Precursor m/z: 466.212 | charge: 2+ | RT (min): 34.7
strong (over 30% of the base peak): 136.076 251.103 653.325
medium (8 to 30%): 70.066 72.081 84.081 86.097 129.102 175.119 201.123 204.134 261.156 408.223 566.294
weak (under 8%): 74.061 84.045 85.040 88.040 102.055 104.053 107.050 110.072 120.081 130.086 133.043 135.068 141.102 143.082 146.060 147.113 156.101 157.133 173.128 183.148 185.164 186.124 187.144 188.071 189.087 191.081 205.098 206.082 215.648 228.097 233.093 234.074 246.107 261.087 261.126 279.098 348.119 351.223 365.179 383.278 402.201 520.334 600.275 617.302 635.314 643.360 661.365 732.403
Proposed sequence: DYSTGFGGK (almost certain)
Modifications: none; Chemical formula: C41H58N10O15; Calculated monoisotopic mass: 930.4083 Da; Cleavages seen: 6 of 8; Taxon: Dreissena polymorpha
Annotation: 74.061 is imm(T), 84.081 is imm(K-NH3), 88.040 is a1, 120.081 is imm(F), 129.102 is y1-H2O, 130.086 is y1-NH3, 136.076 is imm(Y), 147.113 is y1, 186.124 is y2-H2O, 189.087 is internal-ST, 204.134 is y2, 205.098 is internal-GF, 228.097 is internal-STG-H2O, 246.107 is internal-STG, 251.103 is a2, 261.087 is b2-H2O, 261.156 is y3, 279.098 is b2, 348.119 is b3-H2O, 408.223 is y4, 566.294 is y6, 635.314 is y7-H2O, 653.325 is y7

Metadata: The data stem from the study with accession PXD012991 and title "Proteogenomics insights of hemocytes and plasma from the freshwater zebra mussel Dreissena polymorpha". Material from Dreissena polymorpha was analysed. Protein digestion was performed with trypsin. The measurements were made on Q Exactive.